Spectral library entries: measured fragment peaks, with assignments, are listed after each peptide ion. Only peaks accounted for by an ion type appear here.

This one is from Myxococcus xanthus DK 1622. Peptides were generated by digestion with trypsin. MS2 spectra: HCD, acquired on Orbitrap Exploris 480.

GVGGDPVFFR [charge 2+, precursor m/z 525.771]
271.1406 1 (b4)
305.1621 1 (y2-17)
322.1867 4 (y2)
329.1445 1 (VGGD internal)
333.1922 23 (y5^2)
344.1965 1 (PVF internal)
358.1711 3 (a5)
368.1570 4 (b5-18)
386.1671 5 (b5)
390.7068 2 (y6^2)
452.2297 2 (y3-17)
469.2562 11 (y3)
516.7656 13 (parent-18^2)
568.3246 5 (y4)
648.3511 2 (y5-17)
665.3773 100 (y5)
780.4033 6 (y6)
837.4259 8 (y7)
894.4466 84 (y8)
Estimated confidence: confident

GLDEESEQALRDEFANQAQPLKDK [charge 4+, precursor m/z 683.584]
262.1396 10 (y2)
286.1396 27 (b3)
339.2414 7 (PLK internal)
374.1195 11 (DEE internal)
390.2377 7 (y3)
415.1849 5 (b4)
521.2930 9 (y9^2)
556.8099 6 (y10^2)
600.3725 53 (y5)
630.3438 7 (y11^2)
679.3391 6 (parent-17^4)
701.0266 8 (y18^3)
711.4132 11 (y6-17)
730.0383 38 (y19^3)
773.0531 45 (y20^3)
799.4618 31 (y7)
816.0704 26 (y21^3)
854.4141 100 (y22^3)
886.9700 6 (y15^2)
922.4828 8 (y16^2)
927.5300 6 (y8)
986.5239 12 (y17^2)
1041.5739 15 (y9)
1051.0472 7 (y18^2)
1086.0479 8 (y19-17^2)
1094.5670 14 (y19^2)
1112.6147 6 (y10)
1150.5677 6 (y20-17^2)
1159.0797 10 (y20^2)
Estimated confidence: confident